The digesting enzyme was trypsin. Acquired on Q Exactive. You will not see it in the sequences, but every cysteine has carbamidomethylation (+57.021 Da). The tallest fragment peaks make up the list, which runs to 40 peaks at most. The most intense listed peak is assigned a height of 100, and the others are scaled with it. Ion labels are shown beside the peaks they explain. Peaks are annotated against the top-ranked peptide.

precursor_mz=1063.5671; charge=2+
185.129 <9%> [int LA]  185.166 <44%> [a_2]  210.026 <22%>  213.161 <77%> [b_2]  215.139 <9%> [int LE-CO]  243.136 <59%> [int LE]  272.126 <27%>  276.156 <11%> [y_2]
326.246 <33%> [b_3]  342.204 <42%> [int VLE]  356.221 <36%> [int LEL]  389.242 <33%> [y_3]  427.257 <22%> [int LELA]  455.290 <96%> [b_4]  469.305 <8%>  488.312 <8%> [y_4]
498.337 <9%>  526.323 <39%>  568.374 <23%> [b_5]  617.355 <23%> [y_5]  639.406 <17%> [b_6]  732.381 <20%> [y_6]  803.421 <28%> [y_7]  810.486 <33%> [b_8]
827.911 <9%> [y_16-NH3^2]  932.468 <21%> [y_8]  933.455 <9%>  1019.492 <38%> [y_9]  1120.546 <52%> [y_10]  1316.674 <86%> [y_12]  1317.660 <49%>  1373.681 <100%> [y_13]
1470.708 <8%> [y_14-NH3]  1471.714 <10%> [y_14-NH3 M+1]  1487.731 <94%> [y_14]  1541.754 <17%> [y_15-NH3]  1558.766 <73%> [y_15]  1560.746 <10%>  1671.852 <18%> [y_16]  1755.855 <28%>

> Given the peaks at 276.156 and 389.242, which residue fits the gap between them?
A difference of 113.086 is observed; it matches leucine or isoleucine (L/I), residue mass 113.084.

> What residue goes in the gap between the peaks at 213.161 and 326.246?
The spacing comes out at 113.085. That corresponds to leucine or isoleucine (L/I), residue mass 113.084.

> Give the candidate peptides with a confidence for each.
IVLELANGPVTSEADEVLEK
Estimated probability: 0.99
Alternative assignments: none

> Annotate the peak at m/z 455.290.
For m/z 455.290, the assignment is b_4: the first 4 residues (IVLE), charge 1+.